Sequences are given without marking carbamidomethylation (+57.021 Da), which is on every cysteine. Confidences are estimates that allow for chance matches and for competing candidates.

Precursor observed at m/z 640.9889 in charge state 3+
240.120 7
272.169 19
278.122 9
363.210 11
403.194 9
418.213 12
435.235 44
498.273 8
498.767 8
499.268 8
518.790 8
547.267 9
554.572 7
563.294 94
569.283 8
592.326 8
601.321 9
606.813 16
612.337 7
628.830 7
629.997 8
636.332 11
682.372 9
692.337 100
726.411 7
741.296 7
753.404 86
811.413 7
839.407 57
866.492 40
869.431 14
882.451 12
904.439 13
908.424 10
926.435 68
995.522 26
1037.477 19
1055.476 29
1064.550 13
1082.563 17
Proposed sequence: LANFHGIIESFEQYPR 0.99
Mods: none | Precursor mass error: -4.2 ppm | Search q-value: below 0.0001 | Precursor neutral mass: 1919.945 Da | Residues the ladder does not order: A2-I7, P15-R16
Assignments: y2 272.169, y3-NH3 418.213, y3 435.235, b9 2+ 498.273, y4 563.294, b11-NH3 2+ 606.813, y5 692.337, b7 753.404, y6 839.407, b8 866.492, y15 2+ 904.439, y7-H2O 908.424, y7 926.435, b9 995.522, y8-H2O 1037.477, y8 1055.476, b10-H2O 1064.550, b10 1082.563

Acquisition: The sample was taken from Adineta vaga. Sample details: material: whole animal soluble protein extract. Proteins were proteolysed with trypsin. The mass spectrometer was timsTOF Pro.